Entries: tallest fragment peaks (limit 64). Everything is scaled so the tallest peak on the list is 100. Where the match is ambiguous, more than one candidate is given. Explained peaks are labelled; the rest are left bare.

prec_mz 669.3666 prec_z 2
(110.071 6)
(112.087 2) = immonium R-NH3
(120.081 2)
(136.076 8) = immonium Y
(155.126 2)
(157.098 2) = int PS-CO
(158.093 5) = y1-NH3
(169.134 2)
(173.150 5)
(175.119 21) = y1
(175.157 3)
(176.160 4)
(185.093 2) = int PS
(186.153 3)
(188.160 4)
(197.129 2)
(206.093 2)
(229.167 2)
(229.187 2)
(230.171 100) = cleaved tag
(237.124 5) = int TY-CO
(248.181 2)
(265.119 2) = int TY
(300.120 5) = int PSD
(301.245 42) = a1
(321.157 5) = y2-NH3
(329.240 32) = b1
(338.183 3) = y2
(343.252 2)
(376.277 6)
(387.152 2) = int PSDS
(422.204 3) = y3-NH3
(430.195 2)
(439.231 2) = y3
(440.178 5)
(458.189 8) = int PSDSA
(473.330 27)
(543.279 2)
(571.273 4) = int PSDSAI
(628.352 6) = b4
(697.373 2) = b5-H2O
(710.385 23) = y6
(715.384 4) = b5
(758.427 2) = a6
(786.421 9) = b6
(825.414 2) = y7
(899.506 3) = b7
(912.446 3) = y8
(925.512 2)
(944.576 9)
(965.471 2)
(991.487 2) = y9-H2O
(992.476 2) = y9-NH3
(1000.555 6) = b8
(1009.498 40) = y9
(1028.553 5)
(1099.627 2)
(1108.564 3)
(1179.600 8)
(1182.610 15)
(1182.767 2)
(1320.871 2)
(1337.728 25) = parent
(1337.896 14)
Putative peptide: [TMT6plex]-VPSDSAITYR
Conf.: secure
PTMs: a TMT 6/10/11-plex tag on the N-terminus | Elemental formula: C56[13C]4H97N14[15N]O19 | Monoisotopic mass: 1336.7190 Da | Error: -0.2 ppm | Intensity explained: 72% | Organism: Homo sapiens | Residues whose order the peaks leave open: none

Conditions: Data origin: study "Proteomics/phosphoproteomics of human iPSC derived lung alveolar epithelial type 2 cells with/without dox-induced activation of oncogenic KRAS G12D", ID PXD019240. The sample material stems from Homo sapiens. Conditions of this sample: strain: iPSC line with NKX2-1 GFP and SFTPC tdTomato reporters; material: iPSC-derived alveolar epithelial type 2 cells; genotype: doxycycline-inducible KRAS G12D in AAVS1; extract: whole proteome; tmt mix: doxycycline vs vehicle. Protease for the digest: trypsin. Which instrument? Q Exactive HF-X. The software merged each recognised isotope cluster into one peak at charge 1.